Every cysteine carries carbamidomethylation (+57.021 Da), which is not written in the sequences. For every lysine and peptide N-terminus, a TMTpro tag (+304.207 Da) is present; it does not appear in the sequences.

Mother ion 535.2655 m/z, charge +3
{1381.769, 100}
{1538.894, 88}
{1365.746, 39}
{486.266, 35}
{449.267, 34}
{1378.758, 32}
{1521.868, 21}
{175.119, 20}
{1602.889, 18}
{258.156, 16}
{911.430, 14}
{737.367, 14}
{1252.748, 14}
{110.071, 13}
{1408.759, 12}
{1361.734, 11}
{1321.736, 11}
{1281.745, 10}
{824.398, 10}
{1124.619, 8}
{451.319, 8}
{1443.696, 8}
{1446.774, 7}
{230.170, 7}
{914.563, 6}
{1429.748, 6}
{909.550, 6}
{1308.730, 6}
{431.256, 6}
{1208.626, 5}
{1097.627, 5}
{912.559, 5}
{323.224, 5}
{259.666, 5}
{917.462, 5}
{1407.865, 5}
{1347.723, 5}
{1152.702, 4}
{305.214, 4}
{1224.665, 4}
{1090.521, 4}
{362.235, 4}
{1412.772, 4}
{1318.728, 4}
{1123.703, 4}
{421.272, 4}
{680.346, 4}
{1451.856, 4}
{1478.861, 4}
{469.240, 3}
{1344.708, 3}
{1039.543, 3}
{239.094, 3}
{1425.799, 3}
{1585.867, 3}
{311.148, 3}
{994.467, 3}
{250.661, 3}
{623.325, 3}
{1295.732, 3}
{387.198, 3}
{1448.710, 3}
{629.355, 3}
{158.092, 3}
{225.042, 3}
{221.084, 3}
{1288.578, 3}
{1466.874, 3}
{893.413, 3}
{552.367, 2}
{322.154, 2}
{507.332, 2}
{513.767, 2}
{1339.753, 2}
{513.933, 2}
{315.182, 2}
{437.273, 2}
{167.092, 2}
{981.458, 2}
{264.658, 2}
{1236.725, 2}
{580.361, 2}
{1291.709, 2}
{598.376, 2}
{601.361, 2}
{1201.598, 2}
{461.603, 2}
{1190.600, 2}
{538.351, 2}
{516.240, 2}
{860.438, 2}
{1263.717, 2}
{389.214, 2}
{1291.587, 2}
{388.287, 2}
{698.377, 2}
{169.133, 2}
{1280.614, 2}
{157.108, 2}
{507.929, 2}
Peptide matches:
1. GSPM[+15.9949]SSGGHPVDR [99%]
Modifications: oxidation on M4
Molecular formula: C59[13C]7H107N19[15N]2O23S
Calculated mass: 1602.7745 Da
Explained intensity: 25%
Backbone bonds with an ion: 10 of 12
Measured neutral mass: 1602.775 Da
Residues the ladder does not order: P3-M4, V11-D12
Ion assignments:
110.071  immonium H
157.108  y(1)-H2O
158.092  y(1)-NH3
175.119  y(1)
305.214  cleaved tag
362.235  b(1)
389.214  y(3)
421.272  a(2)
431.256  b(2)-H2O
449.267  b(2)
469.240  y(4)-NH3
486.266  y(4)
513.933  prec-CH4SO+++
623.325  y(5)
629.355  b(4)-CH4SO
680.346  y(6)
737.367  y(7)
824.398  y(8)
860.438  b(7)-CH4SO
893.413  y(9)-H2O
911.430  y(9)
917.462  b(8)-CH4SO
981.458  b(8)
994.467  y(10)-CH4SO

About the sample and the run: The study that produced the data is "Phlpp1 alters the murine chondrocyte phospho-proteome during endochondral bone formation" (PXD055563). The sample under study is from Mus musculus. Conditions of this sample: material: chondrocytes; extract: total protein (unenriched); fraction: 03. Cleaved with trypsin. Instrument of acquisition: Orbitrap Fusion Lumos.